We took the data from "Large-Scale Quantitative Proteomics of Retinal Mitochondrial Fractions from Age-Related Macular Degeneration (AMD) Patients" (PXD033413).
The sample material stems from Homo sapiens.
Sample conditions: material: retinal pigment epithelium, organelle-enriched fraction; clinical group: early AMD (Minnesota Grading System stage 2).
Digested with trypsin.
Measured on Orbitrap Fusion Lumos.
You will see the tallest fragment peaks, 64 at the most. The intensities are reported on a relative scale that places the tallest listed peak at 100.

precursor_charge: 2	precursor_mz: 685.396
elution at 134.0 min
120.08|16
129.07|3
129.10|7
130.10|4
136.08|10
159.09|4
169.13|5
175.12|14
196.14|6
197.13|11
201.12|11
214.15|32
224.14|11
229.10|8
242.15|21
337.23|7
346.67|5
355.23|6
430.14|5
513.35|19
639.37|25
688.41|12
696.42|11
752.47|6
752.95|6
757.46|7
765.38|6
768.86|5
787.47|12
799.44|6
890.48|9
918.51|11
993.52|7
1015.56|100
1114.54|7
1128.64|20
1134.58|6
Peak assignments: 175.12 is y1, 787.47 is y7, 918.51 is y8, 1015.56 is y9, 1128.64 is y10, 242.15 is b2, 355.23 is b3, 224.14 is b2-H2O, 337.23 is b3-H2O, 214.15 is a2, 201.12 is int. VT, 229.10 is int. PM
Candidates, best first:
1. QIIPMVTELIGR, very high
Modified residues: none
Theoretical neutral mass: 1368.7799 Da
Matched intensity: 55%
Bond coverage: 5 of 11
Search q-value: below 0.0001
Taxon: Homo sapiens
Observed mass: 1368.777 Da